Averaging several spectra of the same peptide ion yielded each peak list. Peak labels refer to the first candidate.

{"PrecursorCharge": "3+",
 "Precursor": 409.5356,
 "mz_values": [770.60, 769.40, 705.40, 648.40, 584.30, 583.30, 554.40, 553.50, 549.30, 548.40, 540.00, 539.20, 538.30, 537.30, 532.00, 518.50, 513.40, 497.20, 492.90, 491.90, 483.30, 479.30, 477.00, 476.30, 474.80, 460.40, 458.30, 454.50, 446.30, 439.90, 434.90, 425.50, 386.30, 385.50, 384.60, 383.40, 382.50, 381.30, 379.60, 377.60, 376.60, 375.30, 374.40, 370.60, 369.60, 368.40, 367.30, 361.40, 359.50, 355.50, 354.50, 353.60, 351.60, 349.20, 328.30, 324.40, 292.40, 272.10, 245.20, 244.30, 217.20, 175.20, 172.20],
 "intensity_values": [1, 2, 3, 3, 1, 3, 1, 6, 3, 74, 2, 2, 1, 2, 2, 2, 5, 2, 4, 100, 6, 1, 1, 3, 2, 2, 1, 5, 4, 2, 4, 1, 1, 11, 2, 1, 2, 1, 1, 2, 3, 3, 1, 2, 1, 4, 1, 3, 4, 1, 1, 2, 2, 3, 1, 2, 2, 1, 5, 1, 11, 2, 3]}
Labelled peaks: 175.20: y1; 217.20: a2; 245.20: b2; 375.30: y3; 385.50: y6^2; 434.90: y7^2; 446.30: y4; 491.90: y8^2; 548.40: y9^2; 583.30: y5; 584.30: y5 M+1; 769.40: y6; 770.60: y6 M+1
Best match: MLNVWHACPR
Confidence: 99%
PTMs: none; Formula: C54H83N17O12S2; Monoisotopic mass: 1225.5849 Da; From protein: UPF0304 protein YfbU (yfbU, P0A8W8); Taxon: Escherichia coli; Order not fixed by the main ion series: C8-P9

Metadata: The sample material stems from Escherichia coli. Note that fragmentation was by CID. The fragment scans are low resolution (about ±0.5 m/z).